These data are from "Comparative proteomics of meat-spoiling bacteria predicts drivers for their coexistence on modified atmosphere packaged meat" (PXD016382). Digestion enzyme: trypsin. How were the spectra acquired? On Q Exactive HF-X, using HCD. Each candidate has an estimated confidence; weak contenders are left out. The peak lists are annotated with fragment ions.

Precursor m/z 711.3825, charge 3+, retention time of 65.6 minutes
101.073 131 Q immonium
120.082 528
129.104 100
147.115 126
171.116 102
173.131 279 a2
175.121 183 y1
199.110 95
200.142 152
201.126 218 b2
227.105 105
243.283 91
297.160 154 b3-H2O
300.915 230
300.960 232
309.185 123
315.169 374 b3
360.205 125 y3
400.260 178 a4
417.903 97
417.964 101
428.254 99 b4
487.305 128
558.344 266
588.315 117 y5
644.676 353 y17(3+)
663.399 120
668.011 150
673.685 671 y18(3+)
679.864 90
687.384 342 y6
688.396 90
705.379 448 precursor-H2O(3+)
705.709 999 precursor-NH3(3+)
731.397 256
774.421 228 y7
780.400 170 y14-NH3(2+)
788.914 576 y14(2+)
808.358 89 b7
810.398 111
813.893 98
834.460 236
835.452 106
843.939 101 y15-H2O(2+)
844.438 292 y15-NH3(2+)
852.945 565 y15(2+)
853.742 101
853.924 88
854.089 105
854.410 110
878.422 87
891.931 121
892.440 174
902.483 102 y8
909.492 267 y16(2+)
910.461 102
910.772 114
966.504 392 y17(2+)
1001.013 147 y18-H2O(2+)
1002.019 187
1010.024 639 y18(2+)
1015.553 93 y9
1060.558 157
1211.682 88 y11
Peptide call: ISNIQDVLPVLQSVVEQGR with a calcium ion in place of two protons (+37.947 Da); the site is not settled [90%]